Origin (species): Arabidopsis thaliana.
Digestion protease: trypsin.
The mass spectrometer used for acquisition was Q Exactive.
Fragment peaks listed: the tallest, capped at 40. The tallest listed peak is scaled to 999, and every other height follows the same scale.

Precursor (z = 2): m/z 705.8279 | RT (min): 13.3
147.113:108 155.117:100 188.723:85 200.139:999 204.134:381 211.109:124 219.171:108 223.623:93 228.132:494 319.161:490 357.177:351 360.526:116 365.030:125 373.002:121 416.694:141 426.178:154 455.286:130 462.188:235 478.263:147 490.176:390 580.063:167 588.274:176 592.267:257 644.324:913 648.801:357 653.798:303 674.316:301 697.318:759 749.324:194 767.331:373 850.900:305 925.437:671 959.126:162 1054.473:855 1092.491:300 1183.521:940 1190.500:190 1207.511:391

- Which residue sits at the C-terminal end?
  K, that is, lysine.

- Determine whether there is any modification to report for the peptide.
  Yes, it has deamidation on N11.

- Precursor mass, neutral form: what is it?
  From (m/z − 1.00728) × 2 we get 1409.641 Da.

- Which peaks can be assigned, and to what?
  200.139	a_2
1183.521	y_11
644.324	y_6
1054.473	y_10
697.318	precursor-NH3(2+)
925.437	y_9
228.132	b_2
319.161	y_3
1207.511	b_11
204.134	y_2
767.331	b_7
648.801	y_12(2+)
357.177	b_3
1092.491	b_10
592.267	y_11(2+)
749.324	b_7-H2O
1190.500	b_11-NH3
211.109	b_2-NH3
147.113	y_1

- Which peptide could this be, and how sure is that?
  NLEEGSHPVEN[+0.9840]GK (prob. 99%)

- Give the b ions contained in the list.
  b2, b3, b7, b10 and b11.

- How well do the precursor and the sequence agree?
  The theoretical value, m/z 705.8284, yields a relative error of -0.7 ppm.